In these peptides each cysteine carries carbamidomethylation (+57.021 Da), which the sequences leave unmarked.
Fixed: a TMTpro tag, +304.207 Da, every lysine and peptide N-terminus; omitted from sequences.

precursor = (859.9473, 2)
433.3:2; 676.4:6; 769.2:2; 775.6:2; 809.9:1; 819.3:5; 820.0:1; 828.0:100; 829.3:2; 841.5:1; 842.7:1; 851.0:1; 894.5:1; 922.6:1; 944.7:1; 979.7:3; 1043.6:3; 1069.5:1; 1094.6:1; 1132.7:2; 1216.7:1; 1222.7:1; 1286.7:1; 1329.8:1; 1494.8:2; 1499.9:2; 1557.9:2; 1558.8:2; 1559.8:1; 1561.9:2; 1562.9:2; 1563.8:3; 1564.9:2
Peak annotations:
ion	m/z
y8	1043.6
b1	433.3
b3	676.4
b4	775.6
b7	1216.7
Leading candidate: QQDVFM(ox)FLTNR
Estimated probability: 90%
Modifications: oxidation on M6
Formula: C70[13C]7H120N18[15N]2O22S
Calculated monoisotopic mass: 1717.8782 Da
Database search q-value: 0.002
Protein match: Procollagen-lysine,2-oxoglutarate 5-dioxygenase 1 (PLOD1, Q02809)
Protein positions: 489-499

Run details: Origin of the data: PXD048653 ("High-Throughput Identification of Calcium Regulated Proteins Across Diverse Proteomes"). The analysed material came from Homo sapiens. HEK293T lysate mixed with EGTA, CaCl2, MgCl2 or both, heated 42-62 °C, soluble fraction collected; reduced, alkylated, SP3 cleanup, LysC/trypsin digestion, TMTpro labelling, fractionation; Orbitrap Eclipse LC-MS/MS. The proteins were cleaved with trypsin. Acquisition details: instrument Orbitrap Eclipse, fragmentation CID. Expect fragment mass errors of up to 0.5 m/z.